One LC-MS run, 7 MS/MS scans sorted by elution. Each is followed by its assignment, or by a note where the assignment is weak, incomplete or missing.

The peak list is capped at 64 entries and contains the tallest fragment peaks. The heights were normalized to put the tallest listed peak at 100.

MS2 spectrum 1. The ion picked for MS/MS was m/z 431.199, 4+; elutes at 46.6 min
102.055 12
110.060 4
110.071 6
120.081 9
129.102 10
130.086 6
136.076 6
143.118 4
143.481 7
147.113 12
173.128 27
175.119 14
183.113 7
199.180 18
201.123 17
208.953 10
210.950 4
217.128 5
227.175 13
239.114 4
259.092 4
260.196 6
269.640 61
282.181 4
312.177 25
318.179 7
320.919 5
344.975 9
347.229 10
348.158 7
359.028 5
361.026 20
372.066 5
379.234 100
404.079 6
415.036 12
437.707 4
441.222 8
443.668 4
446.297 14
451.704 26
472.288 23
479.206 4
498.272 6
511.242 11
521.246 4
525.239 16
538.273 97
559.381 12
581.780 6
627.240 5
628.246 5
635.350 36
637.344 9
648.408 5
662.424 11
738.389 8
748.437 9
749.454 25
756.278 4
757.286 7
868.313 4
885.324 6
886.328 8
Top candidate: LSM[+15.9949]IIEEVTVPEHR with an iron(III) ion in place of three protons (+52.911 Da); the site is not settled, 90%
Species: Caenorhabditis elegans
Annotated peaks: 538.273 y4+, 269.640 y4++, 173.128 a2+, 312.177 y2+, 201.123 b2+, 175.119 y1+, 102.055 Imm-E, 637.344 y5+, 738.389 y6+, 441.222 y3+, 348.158 b3+, 183.113 b2-H2O+, 885.324 b7+, 110.071 Imm-H, 756.278 b6+, 521.246 y4-NH3+

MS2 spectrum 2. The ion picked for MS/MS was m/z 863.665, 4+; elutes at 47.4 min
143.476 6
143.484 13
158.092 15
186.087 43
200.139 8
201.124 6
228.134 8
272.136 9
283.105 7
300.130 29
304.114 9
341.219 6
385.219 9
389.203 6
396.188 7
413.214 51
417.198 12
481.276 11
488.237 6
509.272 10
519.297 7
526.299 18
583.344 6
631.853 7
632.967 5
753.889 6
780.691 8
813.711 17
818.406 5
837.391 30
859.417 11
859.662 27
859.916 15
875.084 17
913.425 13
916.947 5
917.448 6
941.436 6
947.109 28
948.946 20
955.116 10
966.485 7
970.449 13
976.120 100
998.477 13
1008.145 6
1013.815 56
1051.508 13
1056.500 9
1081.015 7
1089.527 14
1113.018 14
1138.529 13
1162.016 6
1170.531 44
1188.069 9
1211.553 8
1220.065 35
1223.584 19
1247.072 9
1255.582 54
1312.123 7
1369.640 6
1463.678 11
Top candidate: NANLISTDIAVDNDVNM[+15.9949]EEDD[-18.0106]KPGPSRPATVR, 75%; alternatively NANLISTDIAVDNDVNM[+15.9949]EED[-18.0106]DKPGPSRPATVR, 5%; alternatively NANLISTDIAVDNDVNM[+15.9949]EE[-18.0106]DDKPGPSRPATVR, 5%
The doubt is over which residue is modified.
Species: Caenorhabditis elegans
Annotated peaks (top candidate): 976.120 y27+++, 1013.815 y28+++, 1255.582 y23++, 413.214 b4+, 1170.531 y21++, 186.087 b2+, 1220.065 y22++, 837.391 y23+++, 300.130 b3+, 947.109 y26+++, 859.662 p-NH3++++ iso1, 948.946 y17++, 1223.584 y23-CH4SO++, 526.299 b5+, 813.711 y22+++, 875.084 y24+++, 158.092 a2+, 859.916 p-NH3++++ iso2, 1089.527 y30+++, 1113.018 y20++, 1051.508 y29+++, 1138.529 y21-CH4SO++, 970.449 b27+++, 913.425 y25+++, 998.477 y18++, 417.198 internal ISTD, 1463.678 y27++, 859.417 p-NH3++++, 509.272 b5-NH3+, 304.114 internal STD, 385.219 y7-NH3++, 1188.069 y22-CH4SO++, 1247.072 y23-NH3++, 272.136 a3+, 228.134 internal NL, 780.691 y21+++, 1211.553 y22-NH3++, 200.139 internal NL-CO, 1312.123 y24++, 396.188 b4-NH3+, 1081.015 y20-CH4SO++, 966.485 y18-CH4SO++, 631.853 y12++, 519.297 y10++, 283.105 b3-NH3+, 1162.016 y21-NH3++, 1369.640 y25++, 201.124 internal IS, 917.448 y17-CH4SO++ iso1, 341.219 internal NLI, 583.344 y11++, 753.889 y14++, 632.967 y17+++, 818.406 y15++, 916.947 y17-CH4SO++

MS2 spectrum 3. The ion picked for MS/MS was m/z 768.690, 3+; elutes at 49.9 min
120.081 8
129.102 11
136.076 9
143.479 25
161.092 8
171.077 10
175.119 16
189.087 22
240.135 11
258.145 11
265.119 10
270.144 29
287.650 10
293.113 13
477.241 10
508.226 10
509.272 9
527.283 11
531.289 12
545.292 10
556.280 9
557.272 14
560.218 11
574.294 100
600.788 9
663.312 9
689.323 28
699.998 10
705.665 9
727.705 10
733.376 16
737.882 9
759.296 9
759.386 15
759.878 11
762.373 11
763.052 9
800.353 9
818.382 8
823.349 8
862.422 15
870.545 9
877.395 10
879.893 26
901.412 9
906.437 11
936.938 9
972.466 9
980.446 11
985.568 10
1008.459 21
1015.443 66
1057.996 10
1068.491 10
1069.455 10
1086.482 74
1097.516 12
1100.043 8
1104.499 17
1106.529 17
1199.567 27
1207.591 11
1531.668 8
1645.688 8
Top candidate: STVGSILDDSELADTQ[-17.0265]DPSTNR, 65%
Annotated peaks: 574.294 y5+, 1086.482 b11-H2O+, 270.144 b3-H2O+, 689.323 y6+, 1199.567 b12-H2O+, 189.087 b2+, 1104.499 b11+, 175.119 y1+, 557.272 y5-NH3+, 980.446 y18++, 240.135 internal TVG-H2O, 258.145 internal TVG, 527.283 b6-H2O+, 1069.455 y10-H2O+, 545.292 b6+, 171.077 b2-H2O+, 477.241 y4+, 287.650 y5++, 936.938 y17++, 600.788 y11++, 901.412 y8+, 800.353 y7+, 556.280 y5-H2O+, 1531.668 y14+, 161.092 a2+

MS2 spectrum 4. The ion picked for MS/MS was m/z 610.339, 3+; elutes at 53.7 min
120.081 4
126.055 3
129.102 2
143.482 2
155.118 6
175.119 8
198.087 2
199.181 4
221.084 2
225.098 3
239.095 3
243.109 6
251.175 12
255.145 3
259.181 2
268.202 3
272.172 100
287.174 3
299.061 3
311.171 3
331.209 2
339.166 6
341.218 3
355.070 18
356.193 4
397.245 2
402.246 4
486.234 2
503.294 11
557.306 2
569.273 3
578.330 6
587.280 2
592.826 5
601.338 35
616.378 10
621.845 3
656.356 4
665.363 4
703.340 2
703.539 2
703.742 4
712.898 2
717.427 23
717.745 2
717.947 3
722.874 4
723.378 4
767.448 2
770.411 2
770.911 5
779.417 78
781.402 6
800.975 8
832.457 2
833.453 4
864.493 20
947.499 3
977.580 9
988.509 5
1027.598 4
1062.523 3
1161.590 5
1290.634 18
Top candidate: [+26.0157]-LKEVDRIFQSSIDPR, 85%
Modified residues: an acetaldehyde adduct on the N-terminus | Calculated monoisotopic mass: 1827.9843 Da | Species: Caenorhabditis elegans
Annotated peaks: 272.172 y2+, 779.417 b13++, 251.175 b2-NH3+, 175.119 y1+, 781.402 y13++, 578.330 b9++, 770.911 b13-NH3++, 120.081 Imm-F, 665.363 b11++, 656.356 b11-H2O++, 1027.598 b8+, 268.202 b2+, 255.145 y2-NH3+, 621.845 b10++, 767.448 b6+, 712.898 b12-H2O++, 397.245 b3+, 770.411 b13-H2O++

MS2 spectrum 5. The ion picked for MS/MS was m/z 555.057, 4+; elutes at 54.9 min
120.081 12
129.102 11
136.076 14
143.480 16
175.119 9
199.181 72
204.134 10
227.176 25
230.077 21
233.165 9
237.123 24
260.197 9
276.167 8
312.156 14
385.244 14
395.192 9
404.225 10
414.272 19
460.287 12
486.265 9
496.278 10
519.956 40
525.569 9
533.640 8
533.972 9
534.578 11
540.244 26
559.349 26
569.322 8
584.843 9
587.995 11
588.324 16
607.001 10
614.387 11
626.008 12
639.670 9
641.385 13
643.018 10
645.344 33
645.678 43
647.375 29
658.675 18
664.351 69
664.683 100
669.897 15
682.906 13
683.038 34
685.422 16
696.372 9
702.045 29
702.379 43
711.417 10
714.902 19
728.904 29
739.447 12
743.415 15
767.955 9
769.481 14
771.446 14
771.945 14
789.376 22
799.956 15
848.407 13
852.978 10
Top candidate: ILD[+57.0215]NYLM[+15.9949]LEVKDRPVIGR, 35%
Annotated peaks: 664.683 y16+++ iso1, 199.181 a2+, 664.351 y16+++, 702.379 y17+++ iso1, 702.045 y17+++, 227.176 b2+, 714.902 y12++, 771.945 y13++ iso1, 136.076 Imm-Y, 771.446 y13++, 641.385 y11++, 682.906 y12-CH4SO++, 739.447 y13-CH4SO++, 852.978 y14++, 607.001 y15+++, 584.843 y10++, 175.119 y1+

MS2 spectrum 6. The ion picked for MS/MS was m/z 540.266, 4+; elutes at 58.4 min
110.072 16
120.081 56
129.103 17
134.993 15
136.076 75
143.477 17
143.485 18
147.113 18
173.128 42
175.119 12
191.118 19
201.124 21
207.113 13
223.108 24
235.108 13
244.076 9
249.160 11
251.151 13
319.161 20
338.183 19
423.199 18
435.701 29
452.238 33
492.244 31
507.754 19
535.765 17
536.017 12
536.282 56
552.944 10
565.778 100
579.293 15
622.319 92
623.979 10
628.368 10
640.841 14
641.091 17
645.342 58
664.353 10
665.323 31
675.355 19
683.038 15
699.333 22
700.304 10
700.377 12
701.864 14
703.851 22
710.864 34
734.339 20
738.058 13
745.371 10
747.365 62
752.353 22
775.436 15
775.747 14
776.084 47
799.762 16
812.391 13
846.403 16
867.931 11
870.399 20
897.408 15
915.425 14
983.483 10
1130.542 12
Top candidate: IHGDLESYIFLH[+57.0215]ELDGDK, 40%; alternatively IHGDLESYIFLHE[+57.0215]LDGDK, 15%; alternatively IHGDLESYIFLHELD[+57.0215]GDK, 15%
The doubt is over which residue is modified.
Annotated peaks (top candidate): 565.778 y9++, 622.319 y10++, 136.076 Imm-Y, 747.365 y12++, 120.081 Imm-F, 536.282 b5+, 492.244 y8++, 665.323 b6+, 435.701 y7++, 703.851 y11++, 752.353 b7+, 319.161 y3+, 734.339 b7-H2O+, 870.399 y7+, 423.199 b4+, 147.113 y1+, 535.765 p-H2O++++, 129.103 y1-H2O+, 110.072 Imm-H, 579.293 y14+++, 897.408 b8-H2O+, 915.425 b8+, 251.151 b2+, 536.017 p-NH3++++, 1130.542 y9+, 983.483 y8+

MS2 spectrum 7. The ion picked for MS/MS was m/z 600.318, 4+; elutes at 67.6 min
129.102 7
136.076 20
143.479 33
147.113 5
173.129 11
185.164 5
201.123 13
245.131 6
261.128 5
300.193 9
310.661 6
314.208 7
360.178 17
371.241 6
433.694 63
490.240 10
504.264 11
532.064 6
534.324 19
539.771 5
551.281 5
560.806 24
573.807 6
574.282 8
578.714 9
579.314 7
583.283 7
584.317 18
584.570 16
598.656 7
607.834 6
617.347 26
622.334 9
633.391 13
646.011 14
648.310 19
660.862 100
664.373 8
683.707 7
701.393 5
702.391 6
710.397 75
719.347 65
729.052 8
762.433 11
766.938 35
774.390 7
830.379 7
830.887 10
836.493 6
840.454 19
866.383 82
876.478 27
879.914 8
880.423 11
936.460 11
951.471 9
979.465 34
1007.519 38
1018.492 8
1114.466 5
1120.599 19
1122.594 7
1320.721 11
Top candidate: GVRD[+57.0215]YAM[+15.9949]IVSLLMNEVTSAKK, 45%; alternatively [+57.0215]-GVRDYAM[+15.9949]IVSLLMNEVTSAKK, 15%
The doubt is over which residue is modified.
Annotated peaks (top candidate): 660.862 y12++, 866.383 b7+, 710.397 y13++, 719.347 b6+, 433.694 b7++, 1007.519 y9+, 766.938 y14++, 979.465 b8+, 876.478 y8+, 617.347 y11++, 560.806 y10++, 136.076 Imm-Y, 648.310 b5+, 534.324 y5+, 840.454 y15++, 1120.599 y10+, 584.317 y16+++, 360.178 b6++, 633.391 y6+, 201.123 internal SL, 173.129 internal SL-CO, 762.433 y7+, 504.264 y9++, 1320.721 y12+, 490.240 b8++, 951.471 a8+, 300.193 internal IVS, 1018.492 b18-NH3++, 574.282 b10-H2O++, 129.102 a2+, 314.208 internal SLL, 583.283 b10++, 245.131 internal LM, 261.128 internal M[+15.9949]I, 147.113 y1+, 539.771 b9++, 701.393 y13-H2O++

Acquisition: The sample derives from Caenorhabditis elegans. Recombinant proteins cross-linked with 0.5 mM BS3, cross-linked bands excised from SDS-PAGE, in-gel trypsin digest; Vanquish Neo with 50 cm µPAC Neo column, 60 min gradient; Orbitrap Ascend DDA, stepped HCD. Sample details: treatment: BS3 cross-linking; dose: 0.5 mM BS3; extract: in-gel trypsin digest of cross-linked bands. The peptides come from proteins digested with trypsin. Data were collected on Orbitrap Ascend.